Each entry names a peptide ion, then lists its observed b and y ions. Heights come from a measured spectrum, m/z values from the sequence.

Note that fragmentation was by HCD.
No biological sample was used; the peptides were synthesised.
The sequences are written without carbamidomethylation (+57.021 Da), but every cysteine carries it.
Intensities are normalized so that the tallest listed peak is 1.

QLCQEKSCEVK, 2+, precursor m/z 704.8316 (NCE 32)
pico m/z 147.113, int. 1.00 y1+;
pico m/z 242.150, int. 0.50 b2+;
pico m/z 246.181, int. 0.42 y2+;
pico m/z 584.260, int. 0.53 y9++;
pico m/z 622.286, int. 0.41 y5+;
pico m/z 750.381, int. 0.35 y6+;
pico m/z 879.424, int. 0.35 y7+;
pico m/z 1007.483, int. 0.32 y8+;
pico m/z 1167.513, int. 0.92 y9+;
pico m/z 1280.597, int. 0.33 y10+

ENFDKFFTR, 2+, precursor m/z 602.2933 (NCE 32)
pico m/z 175.119, int. 0.21 y1+;
pico m/z 244.093, int. 0.31 b2+;
pico m/z 276.167, int. 0.17 y2+;
pico m/z 349.703, int. 0.12 y5++;
pico m/z 391.161, int. 0.02 b3+;
pico m/z 407.216, int. 0.07 y6++;
pico m/z 423.235, int. 0.51 y3+;
pico m/z 480.751, int. 0.28 y7++;
pico m/z 506.188, int. 0.01 b4+;
pico m/z 537.772, int. 0.25 y8++;
pico m/z 570.303, int. 1.00 y4+;
pico m/z 634.283, int. 0.01 b5+;
pico m/z 698.398, int. 0.57 y5+;
pico m/z 781.352, int. 0.02 b6+;
pico m/z 813.425, int. 0.58 y6+;
pico m/z 960.494, int. 0.34 y7+;
pico m/z 1074.537, int. 0.03 y8+

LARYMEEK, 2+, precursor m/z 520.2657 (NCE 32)
pico m/z 147.113, int. 0.55 y1+;
pico m/z 185.128, int. 0.05 b2+;
pico m/z 276.155, int. 0.43 y2+;
pico m/z 341.230, int. 0.10 b3+;
pico m/z 382.692, int. 0.04 b6++;
pico m/z 405.198, int. 0.05 y3+;
pico m/z 428.205, int. 0.01 y6++;
pico m/z 447.213, int. 0.02 b7++;
pico m/z 463.724, int. 0.05 y7++;
pico m/z 504.293, int. 0.04 b4+;
pico m/z 536.238, int. 0.03 y4+;
pico m/z 635.333, int. 0.22 b5+;
pico m/z 699.302, int. 0.05 y5+;
pico m/z 764.376, int. 1.00 b6+;
pico m/z 855.403, int. 0.04 y6+;
pico m/z 893.419, int. 0.59 b7+;
pico m/z 926.440, int. 0.07 y7+

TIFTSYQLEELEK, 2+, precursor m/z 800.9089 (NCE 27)
pico m/z 147.113, int. 0.09 y1+;
pico m/z 215.139, int. 0.88 b2+;
pico m/z 276.155, int. 0.08 y2+;
pico m/z 362.207, int. 0.19 b3+;
pico m/z 389.239, int. 0.10 y3+;
pico m/z 444.737, int. 0.01 y7++;
pico m/z 463.255, int. 0.07 b4+;
pico m/z 518.282, int. 0.17 y4+;
pico m/z 526.269, int. 0.03 y8++;
pico m/z 550.287, int. 0.02 b5+;
pico m/z 569.785, int. 0.02 y9++;
pico m/z 620.309, int. 0.03 y10++;
pico m/z 647.325, int. 0.20 y5+;
pico m/z 693.843, int. 0.25 y11++;
pico m/z 713.350, int. 0.01 b6+;
pico m/z 760.409, int. 0.26 y6+;
pico m/z 841.409, int. 0.02 b7+;
pico m/z 888.467, int. 0.28 y7+;
pico m/z 954.493, int. 0.02 b8+;
pico m/z 1051.531, int. 0.44 y8+;
pico m/z 1083.536, int. 0.01 b9+;
pico m/z 1138.563, int. 0.71 y9+;
pico m/z 1212.578, int. 0.01 b10+;
pico m/z 1239.610, int. 0.66 y10+;
pico m/z 1325.662, int. 0.01 b11+;
pico m/z 1386.679, int. 1.00 y11+;
pico m/z 1454.705, int. 0.01 b12+

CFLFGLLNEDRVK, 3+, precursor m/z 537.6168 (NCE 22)
pico m/z 147.113, int. 0.01 y1+;
pico m/z 201.645, int. 0.03 y3++;
pico m/z 246.181, int. 0.01 y2+;
pico m/z 259.158, int. 0.01 y4++;
pico m/z 308.106, int. 0.23 b2+;
pico m/z 323.680, int. 0.01 y5++;
pico m/z 380.701, int. 0.04 y6++;
pico m/z 402.282, int. 0.01 y3+;
pico m/z 421.190, int. 0.12 b3+;
pico m/z 437.243, int. 0.04 y7++;
pico m/z 493.785, int. 0.01 y8++;
pico m/z 517.309, int. 0.02 y4+;
pico m/z 522.296, int. 0.25 y9++;
pico m/z 568.259, int. 0.01 b4+;
pico m/z 595.830, int. 0.52 y10++;
pico m/z 625.280, int. 0.02 b5+;
pico m/z 646.352, int. 0.03 y5+;
pico m/z 652.372, int. 1.00 y11++;
pico m/z 683.335, int. 0.01 b11++;
pico m/z 725.906, int. 0.12 y12++;
pico m/z 732.869, int. 0.01 b12++;
pico m/z 738.364, int. 0.07 b6+;
pico m/z 760.395, int. 0.07 y6+;
pico m/z 851.448, int. 0.01 b7+;
pico m/z 873.479, int. 0.01 y7+;
pico m/z 1043.584, int. 0.01 y9+;
pico m/z 1209.561, int. 0.01 b10+

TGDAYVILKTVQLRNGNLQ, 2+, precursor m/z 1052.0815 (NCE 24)
pico m/z 147.076, int. 0.23 y1+;
pico m/z 508.204, int. 0.25 b5+;
pico m/z 607.272, int. 0.58 b6+;
pico m/z 701.369, int. 0.27 y6+;
pico m/z 720.356, int. 0.52 b7+;
pico m/z 748.949, int. 0.19 y13++;
pico m/z 798.483, int. 0.19 y14++;
pico m/z 814.453, int. 0.25 y7+;
pico m/z 833.440, int. 0.60 b8+;
pico m/z 836.973, int. 0.08 b15++;
pico m/z 880.015, int. 0.14 y15++;
pico m/z 915.533, int. 0.77 y16++;
pico m/z 922.505, int. 0.31 b17++;
pico m/z 942.512, int. 0.53 y8+;
pico m/z 961.535, int. 0.12 b9+;
pico m/z 979.047, int. 0.92 b18++;
pico m/z 1041.580, int. 0.43 y9+;
pico m/z 1062.583, int. 0.23 b10+;
pico m/z 1142.628, int. 1.00 y10+;
pico m/z 1161.651, int. 0.18 b11+;
pico m/z 1270.723, int. 0.76 y11+;
pico m/z 1289.710, int. 0.21 b12+;
pico m/z 1383.807, int. 0.73 y12+;
pico m/z 1402.794, int. 0.15 b13+;
pico m/z 1496.891, int. 0.50 y13+;
pico m/z 1595.959, int. 0.10 y14+

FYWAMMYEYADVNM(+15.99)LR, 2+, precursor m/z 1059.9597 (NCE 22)
pico m/z 175.119, int. 0.18 y1+;
pico m/z 497.218, int. 0.22 b3+;
pico m/z 549.281, int. 0.73 y4+;
pico m/z 568.255, int. 0.52 b4+;
pico m/z 699.296, int. 0.20 b5+;
pico m/z 763.377, int. 0.83 y6+;
pico m/z 830.336, int. 0.55 b6+;
pico m/z 834.414, int. 0.78 y7+;
pico m/z 904.894, int. 0.60 y14++;
pico m/z 993.400, int. 0.26 b7+;
pico m/z 997.477, int. 1.00 y8+;
pico m/z 1122.442, int. 0.32 b8+;
pico m/z 1126.520, int. 0.82 y9+;
pico m/z 1289.583, int. 0.98 y10+;
pico m/z 1420.624, int. 0.68 y11+;
pico m/z 1551.664, int. 0.27 y12+

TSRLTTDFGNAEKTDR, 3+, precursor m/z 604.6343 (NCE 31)
pico m/z 175.119, int. 0.32 y1+;
pico m/z 189.087, int. 0.03 b2+;
pico m/z 260.148, int. 0.08 y4++;
pico m/z 280.164, int. 0.02 b5++;
pico m/z 290.146, int. 0.06 y2+;
pico m/z 324.669, int. 0.06 y5++;
pico m/z 345.188, int. 0.06 b3+;
pico m/z 360.188, int. 0.23 y6++;
pico m/z 388.201, int. 0.14 b7++;
pico m/z 391.194, int. 0.40 y3+;
pico m/z 417.209, int. 0.18 y7++;
pico m/z 445.720, int. 0.23 y8++;
pico m/z 458.272, int. 0.03 b4+;
pico m/z 461.735, int. 0.04 b8++;
pico m/z 490.246, int. 0.07 b9++;
pico m/z 519.254, int. 0.57 y9++;
pico m/z 547.267, int. 0.07 b10++;
pico m/z 559.320, int. 0.09 b5+;
pico m/z 576.768, int. 0.03 y10++;
pico m/z 582.786, int. 0.12 b11++;
pico m/z 627.291, int. 0.03 y11++;
pico m/z 647.307, int. 0.01 b12++;
pico m/z 648.331, int. 0.45 y5+;
pico m/z 660.367, int. 0.06 b6+;
pico m/z 677.815, int. 0.04 y12++;
pico m/z 719.368, int. 0.31 y6+;
pico m/z 734.357, int. 0.05 y13++;
pico m/z 761.878, int. 0.01 b14++;
pico m/z 775.394, int. 1.00 b7+;
pico m/z 819.392, int. 0.09 b15++;
pico m/z 833.411, int. 0.18 y7+;
pico m/z 855.924, int. 0.01 y15++;
pico m/z 890.433, int. 0.21 y8+;
pico m/z 922.463, int. 0.12 b8+;
pico m/z 979.484, int. 0.28 b9+;
pico m/z 1037.501, int. 0.03 y9+;
pico m/z 1093.527, int. 0.11 b10+;
pico m/z 1152.528, int. 0.01 y10+;
pico m/z 1164.564, int. 0.04 b11+;
pico m/z 1293.607, int. 0.05 b12+

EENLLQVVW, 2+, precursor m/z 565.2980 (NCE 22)
pico m/z 205.097, int. 1.00 y1+;
pico m/z 259.092, int. 0.01 b2+;
pico m/z 304.166, int. 0.30 y2+;
pico m/z 373.135, int. 0.03 b3+;
pico m/z 403.234, int. 0.06 y3+;
pico m/z 486.219, int. 0.07 b4+;
pico m/z 531.293, int. 0.08 y4+;
pico m/z 599.304, int. 0.11 b5+;
pico m/z 644.377, int. 0.03 y5+;
pico m/z 727.362, int. 0.17 b6+;
pico m/z 826.430, int. 0.49 b7+;
pico m/z 925.499, int. 0.52 b8+

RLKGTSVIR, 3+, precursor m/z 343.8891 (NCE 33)
pico m/z 175.119, int. 0.88 y1+;
pico m/z 228.158, int. 0.10 b4++;
pico m/z 270.192, int. 0.33 b2+;
pico m/z 278.682, int. 0.04 b5++;
pico m/z 288.203, int. 0.95 y2+;
pico m/z 371.732, int. 0.02 b7++;
pico m/z 387.271, int. 0.62 y3+;
pico m/z 398.287, int. 0.22 b3+;
pico m/z 455.309, int. 0.14 b4+;
pico m/z 474.303, int. 1.00 y4+;
pico m/z 556.357, int. 0.02 b5+;
pico m/z 575.351, int. 0.16 y5+;
pico m/z 632.373, int. 0.19 y6+;
pico m/z 742.457, int. 0.02 b7+

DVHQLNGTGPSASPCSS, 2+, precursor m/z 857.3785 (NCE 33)
pico m/z 106.050, int. 0.01 y1+;
pico m/z 193.082, int. 0.04 y2+;
pico m/z 352.162, int. 0.18 b3+;
pico m/z 353.113, int. 0.21 y3+;
pico m/z 450.165, int. 1.00 y4+;
pico m/z 480.220, int. 0.36 b4+;
pico m/z 537.197, int. 0.21 y5+;
pico m/z 553.765, int. 0.01 b11++;
pico m/z 593.304, int. 0.26 b5+;
pico m/z 681.326, int. 0.01 b14++;
pico m/z 707.347, int. 0.14 b6+;
pico m/z 764.369, int. 0.09 b7+;
pico m/z 792.319, int. 0.05 y8+;
pico m/z 849.341, int. 0.06 y9+;
pico m/z 865.416, int. 0.13 b8+;
pico m/z 922.438, int. 0.11 b9+;
pico m/z 1019.490, int. 0.01 b10+;
pico m/z 1106.522, int. 0.05 b11+;
pico m/z 1177.560, int. 0.07 b12+;
pico m/z 1264.592, int. 0.13 b13+

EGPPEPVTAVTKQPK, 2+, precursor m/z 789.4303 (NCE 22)
pico m/z 244.166, int. 0.15 y2+;
pico m/z 284.124, int. 0.03 b3+;
pico m/z 372.224, int. 0.06 y3+;
pico m/z 510.219, int. 0.15 b5+;
pico m/z 534.824, int. 0.03 y10++;
pico m/z 601.367, int. 0.04 y5+;
pico m/z 667.851, int. 0.03 b13++;
pico m/z 696.398, int. 1.00 y13++;
pico m/z 706.341, int. 0.05 b7+;
pico m/z 724.909, int. 0.29 y14++;
pico m/z 872.520, int. 0.06 y8+;
pico m/z 1068.641, int. 0.42 y10+;
pico m/z 1294.737, int. 0.13 y12+;
pico m/z 1334.695, int. 0.08 b13+